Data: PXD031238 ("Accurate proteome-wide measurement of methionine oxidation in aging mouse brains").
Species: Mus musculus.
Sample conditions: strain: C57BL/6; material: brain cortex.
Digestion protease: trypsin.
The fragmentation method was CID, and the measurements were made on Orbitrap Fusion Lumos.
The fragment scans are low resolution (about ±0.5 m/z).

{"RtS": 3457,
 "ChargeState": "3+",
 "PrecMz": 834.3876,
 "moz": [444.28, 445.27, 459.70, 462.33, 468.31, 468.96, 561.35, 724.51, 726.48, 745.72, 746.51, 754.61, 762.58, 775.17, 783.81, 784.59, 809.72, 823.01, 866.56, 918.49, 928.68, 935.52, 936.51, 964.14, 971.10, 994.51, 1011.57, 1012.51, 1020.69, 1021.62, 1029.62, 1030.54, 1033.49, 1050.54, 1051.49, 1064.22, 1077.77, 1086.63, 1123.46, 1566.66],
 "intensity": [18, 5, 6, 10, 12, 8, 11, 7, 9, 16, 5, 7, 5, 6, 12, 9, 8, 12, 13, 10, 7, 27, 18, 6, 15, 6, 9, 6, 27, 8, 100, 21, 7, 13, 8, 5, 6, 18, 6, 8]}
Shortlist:
1) TDLNPDNLQ(-nh3)GGDDLDPNYVLSSR (prob. 45%)
2) TDLNPDN(-nh3)LQGGDDLDPNYVLSSR (prob. 10%)
3) something unlisted (prob. 45%)
The fragments leave the site open.
Peak annotations (best match): {"462.33": "y4", "561.35": "y5", "724.51": "y6", "935.52": "y8", "468.31": "y8^2", "1050.54": "y9", "754.61": "y14^2", "809.72": "y15^2", "866.56": "y16^2", "1029.62": "y19^2", "1086.63": "y20^2", "994.51": "b9", "726.48": "b14^2", "1566.66": "b15", "783.81": "b15^2", "971.10": "b18^2", "918.49": "y8-NH3", "1011.57": "b19-H2O^2", "444.28": "b4 or y4-H2O", "1020.69": "b19^2 or y19-H2O^2", "936.51": "y8 isotope"}